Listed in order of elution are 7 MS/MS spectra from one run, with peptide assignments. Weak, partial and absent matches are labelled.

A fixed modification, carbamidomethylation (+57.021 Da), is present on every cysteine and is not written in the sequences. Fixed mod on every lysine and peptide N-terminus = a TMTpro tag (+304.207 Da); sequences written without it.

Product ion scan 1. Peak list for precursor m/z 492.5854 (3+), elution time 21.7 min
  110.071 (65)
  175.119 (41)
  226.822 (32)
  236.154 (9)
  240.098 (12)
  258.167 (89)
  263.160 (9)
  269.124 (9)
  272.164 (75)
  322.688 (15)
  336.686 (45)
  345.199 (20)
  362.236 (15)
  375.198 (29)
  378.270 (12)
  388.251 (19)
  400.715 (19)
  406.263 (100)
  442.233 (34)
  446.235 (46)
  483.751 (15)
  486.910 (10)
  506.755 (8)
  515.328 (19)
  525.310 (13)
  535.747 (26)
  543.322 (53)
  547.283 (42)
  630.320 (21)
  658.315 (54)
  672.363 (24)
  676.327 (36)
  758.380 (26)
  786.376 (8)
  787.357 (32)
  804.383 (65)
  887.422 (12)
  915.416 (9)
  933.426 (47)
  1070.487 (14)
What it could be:
#1 THEQT[Formyl]TAAER | 90%
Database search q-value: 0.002
Peaks accounted for:
110.07	imm(H)
175.12	y1
263.16	b2-H2O(2+)
272.16	b2(2+)
336.69	b3(2+)
375.20	y3
378.27	a1
400.72	b4(2+)
406.26	b1
446.24	y4
486.91	precursor-NH3(3+)
506.76	b6-H2O(2+)
515.33	a2
525.31	b2-H2O
535.75	y9(2+)
543.32	b2
547.28	y5
658.32	y6-H2O
672.36	b3
676.33	y6
786.38	y7-H2O
787.36	y7-NH3
804.38	y7
915.42	y8-H2O
933.43	y8
1070.49	y9

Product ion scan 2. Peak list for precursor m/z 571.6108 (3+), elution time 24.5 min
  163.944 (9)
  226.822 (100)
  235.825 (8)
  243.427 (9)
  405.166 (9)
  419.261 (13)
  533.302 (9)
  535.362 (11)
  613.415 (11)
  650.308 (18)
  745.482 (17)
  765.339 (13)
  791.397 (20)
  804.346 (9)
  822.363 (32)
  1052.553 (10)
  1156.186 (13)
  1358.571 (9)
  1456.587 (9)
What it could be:
#1 NNSGNVGDGTTTDR as its M+1 isotope | 90%
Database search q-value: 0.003
Peaks accounted for:
419.26	b1
533.30	b2
650.31	y6
765.34	y7
791.40	b5
804.35	y8-H2O
822.36	y8

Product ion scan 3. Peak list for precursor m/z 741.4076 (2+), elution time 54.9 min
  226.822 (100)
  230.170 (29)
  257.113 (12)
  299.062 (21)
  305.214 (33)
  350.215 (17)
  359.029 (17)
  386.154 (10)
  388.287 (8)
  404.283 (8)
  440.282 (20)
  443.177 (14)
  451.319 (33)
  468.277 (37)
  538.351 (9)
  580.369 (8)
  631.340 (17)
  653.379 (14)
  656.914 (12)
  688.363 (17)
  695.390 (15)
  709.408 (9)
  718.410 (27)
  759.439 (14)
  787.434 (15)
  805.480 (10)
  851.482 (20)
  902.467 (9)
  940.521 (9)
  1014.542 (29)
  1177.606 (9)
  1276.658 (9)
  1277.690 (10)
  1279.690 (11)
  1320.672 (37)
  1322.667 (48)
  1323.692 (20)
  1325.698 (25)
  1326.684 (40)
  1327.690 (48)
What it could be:
#1 YYGVS[Formyl]EK | 90%
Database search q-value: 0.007
Peaks accounted for:
305.21	intact tag
440.28	a1
451.32	y1
468.28	b1
580.37	y2
631.34	b2
688.36	b3
695.39	y3
759.44	a4
787.43	b4
851.48	y5
902.47	b5
1014.54	y6

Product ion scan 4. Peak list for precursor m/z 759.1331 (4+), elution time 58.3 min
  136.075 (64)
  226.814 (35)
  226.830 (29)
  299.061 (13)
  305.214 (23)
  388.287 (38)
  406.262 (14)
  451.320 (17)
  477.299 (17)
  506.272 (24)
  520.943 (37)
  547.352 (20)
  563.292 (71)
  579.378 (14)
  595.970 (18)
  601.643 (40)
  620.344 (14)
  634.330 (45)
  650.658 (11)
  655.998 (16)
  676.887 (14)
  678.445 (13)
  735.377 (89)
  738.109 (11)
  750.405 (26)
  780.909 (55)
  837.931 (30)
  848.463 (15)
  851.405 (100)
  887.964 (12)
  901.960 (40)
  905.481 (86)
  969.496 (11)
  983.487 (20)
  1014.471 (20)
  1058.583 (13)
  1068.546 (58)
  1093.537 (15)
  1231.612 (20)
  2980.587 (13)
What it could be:
#1 TAS[Formyl]SGDYNKNQYYGITAGPAYR | 45%
#2 TASS[Formyl]GDYNKNQYYGITAGPAYR | 45%
Peaks accounted for under the best match:
136.08	imm(Y)
305.21	intact tag
406.26	b1
477.30	b2
506.27	y4
547.35	internal NK
563.29	y5
634.33	y6
735.38	y7
780.91	b9(2+)
837.93	b10(2+)
848.46	y8
851.41	b6
901.96	b11(2+)
905.48	y9
983.49	b12(2+)
1014.47	b7
1068.55	y10
1093.54	b14(2+)
1231.61	y11

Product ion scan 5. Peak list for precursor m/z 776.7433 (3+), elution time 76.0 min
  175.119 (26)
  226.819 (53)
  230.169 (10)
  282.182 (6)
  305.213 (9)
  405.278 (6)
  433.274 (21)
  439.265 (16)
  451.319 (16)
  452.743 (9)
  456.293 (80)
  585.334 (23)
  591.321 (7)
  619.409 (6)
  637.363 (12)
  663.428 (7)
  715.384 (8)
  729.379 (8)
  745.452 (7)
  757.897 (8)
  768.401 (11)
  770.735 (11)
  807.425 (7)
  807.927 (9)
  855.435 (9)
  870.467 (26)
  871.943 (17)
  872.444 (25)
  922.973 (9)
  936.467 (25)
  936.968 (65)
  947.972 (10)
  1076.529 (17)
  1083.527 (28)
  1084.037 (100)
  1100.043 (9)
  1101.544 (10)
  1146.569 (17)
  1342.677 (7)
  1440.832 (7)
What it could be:
#1 QFGMSIGRFEGVEEPLAR as its M+1 isotope | 99%
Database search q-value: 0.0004
Peaks accounted for:
175.12	y1
282.18	internal PLA
305.21	intact tag
405.28	a1
433.27	b1
439.27	y4-NH3
456.29	y4
585.33	y5
591.32	b8(2+)
637.36	b3
729.38	b10(2+)
757.90	b11(2+)
768.40	b4
770.74	precursor-NH3(3+)
807.43	b12(2+)
807.93	b12(2+)+i
855.44	b5
870.47	y8
871.94	b13(2+)
872.44	b13(2+)+i
936.47	b14(2+)
936.97	b14(2+)+i
947.97	y17(2+)
1146.57	y10
1342.68	y12-NH3

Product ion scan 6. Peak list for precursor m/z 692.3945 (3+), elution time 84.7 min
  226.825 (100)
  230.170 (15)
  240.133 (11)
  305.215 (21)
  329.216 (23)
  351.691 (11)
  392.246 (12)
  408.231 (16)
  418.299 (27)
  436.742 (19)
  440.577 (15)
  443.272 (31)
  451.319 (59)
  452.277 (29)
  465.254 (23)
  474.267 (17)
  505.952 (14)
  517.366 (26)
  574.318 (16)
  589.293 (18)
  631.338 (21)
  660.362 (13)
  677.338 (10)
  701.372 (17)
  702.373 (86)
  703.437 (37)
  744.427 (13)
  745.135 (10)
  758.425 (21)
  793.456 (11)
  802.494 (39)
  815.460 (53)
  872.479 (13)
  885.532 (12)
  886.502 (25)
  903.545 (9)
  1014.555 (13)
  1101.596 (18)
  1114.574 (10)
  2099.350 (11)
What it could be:
#1 IVT[Formyl]GVTASQALLDEAVR | 90%
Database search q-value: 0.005
Peaks accounted for:
305.22	intact tag
351.69	y6(2+)
408.23	y7(2+)
418.30	b1
474.27	y4
517.37	b2
589.29	y5
702.37	y6
703.44	b4
802.49	b5
815.46	y7
885.53	b6-H2O
886.50	y8
903.55	b6
1014.56	y9
1101.60	y10

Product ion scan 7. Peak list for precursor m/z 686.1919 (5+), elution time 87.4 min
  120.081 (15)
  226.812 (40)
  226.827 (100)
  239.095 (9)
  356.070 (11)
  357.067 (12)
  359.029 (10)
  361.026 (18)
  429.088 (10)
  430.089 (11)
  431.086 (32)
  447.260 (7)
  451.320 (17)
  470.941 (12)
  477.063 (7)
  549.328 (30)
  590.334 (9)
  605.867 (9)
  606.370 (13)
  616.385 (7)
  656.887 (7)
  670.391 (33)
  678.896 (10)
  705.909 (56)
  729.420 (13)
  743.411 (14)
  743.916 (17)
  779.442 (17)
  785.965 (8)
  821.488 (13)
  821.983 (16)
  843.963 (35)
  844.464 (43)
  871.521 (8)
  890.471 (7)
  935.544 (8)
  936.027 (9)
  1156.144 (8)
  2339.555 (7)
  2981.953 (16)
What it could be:
#1 SGKSELEAFEVALEN[Ammonia-loss]VRPTVEVK | 70%
#2 other | 30%
Peaks accounted for:
120.08	imm(F)
451.32	y1
549.33	b5(2+)
605.87	b6(2+)
606.37	b6(2+)+i
616.39	y8(2+)
670.39	b7(2+)
705.91	b8(2+)
729.42	y10(2+)
779.44	b9(2+)
785.97	y11(2+)
821.49	y12(2+)
821.98	y12(2+)+i
843.96	b10(2+)
844.46	b10(2+)+i
935.54	y14(2+)

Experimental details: The digesting enzyme was trypsin. Instrument for these spectra: Orbitrap Fusion Lumos.